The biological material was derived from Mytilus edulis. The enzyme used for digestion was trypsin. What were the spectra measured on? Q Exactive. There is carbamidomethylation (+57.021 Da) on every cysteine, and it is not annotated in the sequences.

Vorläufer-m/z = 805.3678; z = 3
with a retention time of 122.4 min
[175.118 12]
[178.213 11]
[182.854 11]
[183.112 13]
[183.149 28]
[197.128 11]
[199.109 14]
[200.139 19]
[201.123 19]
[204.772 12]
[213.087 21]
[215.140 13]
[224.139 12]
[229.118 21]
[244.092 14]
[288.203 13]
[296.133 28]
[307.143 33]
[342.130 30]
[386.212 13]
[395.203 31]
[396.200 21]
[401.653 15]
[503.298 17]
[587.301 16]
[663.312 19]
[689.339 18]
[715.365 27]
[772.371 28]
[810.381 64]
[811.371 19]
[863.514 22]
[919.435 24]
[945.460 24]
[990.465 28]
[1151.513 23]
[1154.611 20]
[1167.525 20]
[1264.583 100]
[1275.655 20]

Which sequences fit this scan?
- SAHVFFTEACPDELFNELCK, firm

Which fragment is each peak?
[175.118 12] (none)
[178.213 11] (none)
[182.854 11] (none)
[183.112 13] (none)
[183.149 28] (none)
[197.128 11] (none)
[199.109 14] (none)
[200.139 19] (none)
[201.123 19] (none)
[204.772 12] (none)
[213.087 21] (int PD)
[215.140 13] (none)
[224.139 12] (none)
[229.118 21] (none)
[244.092 14] (int NE)
[288.203 13] (none)
[296.133 28] (b3)
[307.143 33] (y2)
[342.130 30] (int PDE)
[386.212 13] (none)
[395.203 31] (b4)
[396.200 21] (none)
[401.653 15] (none)
[503.298 17] (none)
[587.301 16] (none)
[663.312 19] (y5)
[689.339 18] (b6)
[715.365 27] (none)
[772.371 28] (b7-H2O)
[810.381 64] (y6)
[811.371 19] (none)
[863.514 22] (none)
[919.435 24] (b8)
[945.460 24] (none)
[990.465 28] (b9)
[1151.513 23] (none)
[1154.611 20] (none)
[1167.525 20] (y9)
[1264.583 100] (y10)
[1275.655 20] (none)

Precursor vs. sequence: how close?
theoretical_mz=805.3646; error=+4.0 ppm.

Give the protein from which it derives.
STXBP1 (MEDL_53419, A0A8S3U5K4), residues 98 to 117 (not unique: other genes encoding it, 1).